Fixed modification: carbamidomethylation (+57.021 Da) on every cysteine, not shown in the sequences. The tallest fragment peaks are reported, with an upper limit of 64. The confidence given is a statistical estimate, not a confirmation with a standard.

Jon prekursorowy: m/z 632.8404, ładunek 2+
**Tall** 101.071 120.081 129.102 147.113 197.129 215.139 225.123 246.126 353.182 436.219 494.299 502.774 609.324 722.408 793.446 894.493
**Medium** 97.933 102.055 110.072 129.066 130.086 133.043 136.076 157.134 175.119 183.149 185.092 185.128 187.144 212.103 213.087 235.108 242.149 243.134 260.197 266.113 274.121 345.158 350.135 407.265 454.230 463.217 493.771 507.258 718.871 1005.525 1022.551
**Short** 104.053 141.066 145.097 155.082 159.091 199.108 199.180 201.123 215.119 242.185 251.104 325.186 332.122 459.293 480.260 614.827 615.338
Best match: ELQTALDSFLK - 99%
Modifications: none | Formula: C57H93N13O19 | Calculated monoisotopic mass: 1263.6711 Da | Mass error: -3.8 ppm | Cleavages seen: 9 of 10 | Protein: Oligomycin sensitivity conferral protein (NEMVEDRAFT_v1g94346, A7RV43) | Location: 156-166 | Species: Nematostella vectensis | Neutral mass: 1263.666 Da | Stretches of unproven order: E1-L2
What each peak is: 101.071 [immonium Q] | 102.055 [a1] | 120.081 [immonium F] | 129.102 [y1-H2O] | 130.086 [y1-NH3] | 147.113 [y1] | 157.134 [internal-AL-CO] | 185.128 [internal-AL] | 215.139 [a2] | 225.123 [b2-H2O] | 235.108 [internal-SF] | 242.149 [internal-LQ] | 242.185 [y2-H2O] | 243.134 [b2] | 260.197 [y2] | 332.122 [internal-DSF-H2O] | 350.135 [internal-DSF] | 353.182 [b3-H2O] | 407.265 [y3] | 454.230 [b4-H2O] | 463.217 [internal-LDSF] | 494.299 [y4] | 502.774 [y9-H2O²⁺] | 609.324 [y5] | 722.408 [y6] | 793.446 [y7] | 894.493 [y8] | 1005.525 [y9-NH3] | 1022.551 [y9]

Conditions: Sample origin: Nematostella vectensis. The protease here was trypsin. The measurements used Q Exactive as the mass spectrometer and HCD for fragmentation.